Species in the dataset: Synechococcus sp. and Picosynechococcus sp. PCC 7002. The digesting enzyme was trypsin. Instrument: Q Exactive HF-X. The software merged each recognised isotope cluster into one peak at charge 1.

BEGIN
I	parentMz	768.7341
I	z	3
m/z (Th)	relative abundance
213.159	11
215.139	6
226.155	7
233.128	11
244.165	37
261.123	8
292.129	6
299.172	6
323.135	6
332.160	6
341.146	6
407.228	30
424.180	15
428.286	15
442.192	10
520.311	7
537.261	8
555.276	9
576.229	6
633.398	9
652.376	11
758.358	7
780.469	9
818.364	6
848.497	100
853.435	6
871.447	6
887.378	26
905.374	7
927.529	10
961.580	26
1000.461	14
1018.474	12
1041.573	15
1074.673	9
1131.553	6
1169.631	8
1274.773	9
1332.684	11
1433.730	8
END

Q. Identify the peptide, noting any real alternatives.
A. ETQTLANITYQNFFLLYPK
How sure: high
Close rivals: none found

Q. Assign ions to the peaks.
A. 226.16 y2-H2O, 244.17 y2, 299.17 LAN internal, 341.15 b3-H2O, 407.23 y3, 442.19 b4-H2O, 520.31 y4, 555.28 b5-H2O, 633.40 y5, 758.36 b7, 780.47 y6, 853.44 b8-H2O, 871.45 b8, 927.53 y7, 1041.57 y8, 1169.63 y9, 1332.68 y10, 1433.73 y11

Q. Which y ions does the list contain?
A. y2, y3, y4, y5, y6, y7, y8, y9, y10 and y11.

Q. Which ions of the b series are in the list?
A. b7 and b8.